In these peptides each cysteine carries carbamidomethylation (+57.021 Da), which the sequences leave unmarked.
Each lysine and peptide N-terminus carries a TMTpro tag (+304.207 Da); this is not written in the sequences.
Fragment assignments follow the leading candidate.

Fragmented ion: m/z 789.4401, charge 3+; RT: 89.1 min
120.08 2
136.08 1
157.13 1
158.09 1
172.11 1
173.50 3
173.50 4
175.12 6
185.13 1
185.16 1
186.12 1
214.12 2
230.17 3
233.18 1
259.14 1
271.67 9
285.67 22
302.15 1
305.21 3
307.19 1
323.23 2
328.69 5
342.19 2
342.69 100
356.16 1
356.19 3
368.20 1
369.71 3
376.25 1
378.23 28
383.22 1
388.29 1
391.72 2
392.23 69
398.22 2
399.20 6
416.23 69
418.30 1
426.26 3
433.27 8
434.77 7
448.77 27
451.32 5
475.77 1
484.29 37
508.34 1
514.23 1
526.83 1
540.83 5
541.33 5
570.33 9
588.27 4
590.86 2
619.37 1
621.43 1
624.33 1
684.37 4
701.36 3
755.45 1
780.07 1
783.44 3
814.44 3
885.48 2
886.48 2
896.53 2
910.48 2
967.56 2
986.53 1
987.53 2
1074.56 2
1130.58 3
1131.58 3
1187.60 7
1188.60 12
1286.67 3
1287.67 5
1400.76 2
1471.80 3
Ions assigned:
- 175.12: y1
- 416.23: y4
- 588.27: y6
- 701.36: y7
- 814.44: y8
- 885.48: y9
- 986.53: y10
- 1130.58: y12
- 1187.60: y13
- 1286.67: y14
- 376.25: b1
- 433.27: b2
- 570.33: b3
- 285.67: b3^2+
- 684.37: b4
- 342.69: b4^2+
- 783.44: b5
- 392.23: b5^2+
- 896.53: b6
- 448.77: b6^2+
- 967.56: b7
- 484.29: b7^2+
- 540.83: b8^2+
- 158.09: y1-17
- 302.15: y3-17
- 398.22: y4-18
- 399.20: y4-17
- 514.23: y5-17
- 987.53: y21-17^2+
- 383.22: b5-18^2+
- 475.77: b7-17^2+
- 755.45: a5
- 157.13: internal IA-28
- 185.13: internal IA
- 186.12: internal NV-28
- 214.12: internal NV
- 305.21: intact tag
- 541.33: b8^2+ iso1
- 1131.58: y12 iso1
Putative peptide: AGHNVIALVGGSTALLGDPSGR (prob. 99%)
Mods: only the fixed ones; Theoretical neutral mass: 2365.3038 Da; Mass error: -2.3 ppm; Share of listed intensity explained: 77%; Bonds covered: 17 of 21; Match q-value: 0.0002; From protein: Tyrosine--tRNA ligase, mitochondrial (Yars2, Q5I0L3); Location: 98-119; Taxon: Rattus norvegicus; Order not shown by the fragments: G11-S12, G17-D18, P19-G21

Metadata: This sample is of Rattus norvegicus origin. Peptides were produced with trypsin as the protease. Instrument = Orbitrap Fusion; fragmentation = HCD.